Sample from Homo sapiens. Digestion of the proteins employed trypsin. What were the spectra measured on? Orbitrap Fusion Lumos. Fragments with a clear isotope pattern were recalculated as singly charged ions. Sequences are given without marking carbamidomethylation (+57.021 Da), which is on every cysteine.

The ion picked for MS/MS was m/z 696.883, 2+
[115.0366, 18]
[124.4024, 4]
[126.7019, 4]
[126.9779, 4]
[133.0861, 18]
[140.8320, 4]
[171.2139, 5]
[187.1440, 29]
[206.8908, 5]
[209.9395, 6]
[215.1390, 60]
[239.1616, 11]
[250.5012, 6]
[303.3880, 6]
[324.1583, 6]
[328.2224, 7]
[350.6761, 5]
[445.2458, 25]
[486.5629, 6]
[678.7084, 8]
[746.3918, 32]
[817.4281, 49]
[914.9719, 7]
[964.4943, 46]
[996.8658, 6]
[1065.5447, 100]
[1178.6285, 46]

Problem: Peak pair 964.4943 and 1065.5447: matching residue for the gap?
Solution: The peaks are 101.0504 apart, matching threonine (T) with residue mass 101.0477.

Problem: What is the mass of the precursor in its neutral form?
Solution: Taking the proton mass 1.00728 off the m/z and then multiplying by 2 gives 1391.751 Da.

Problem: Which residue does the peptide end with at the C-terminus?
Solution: Arginine [R].

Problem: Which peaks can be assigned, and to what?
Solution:
445.25: y3
746.39: y6
817.43: y7
964.49: y8
1065.54: y9
1178.63: y10
215.14: b2
328.22: b3
187.14: a2

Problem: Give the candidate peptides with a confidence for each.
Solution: TLITFAGMIPYR[+10.0083], probability 0.99

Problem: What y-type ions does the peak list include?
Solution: y3, y6, y7, y8, y9 and y10.

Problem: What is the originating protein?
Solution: Nuclear pore complex protein Nup93 (NUP93, Q8N1F7), residues 791 to 802.

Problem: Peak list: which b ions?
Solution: b2 and b3.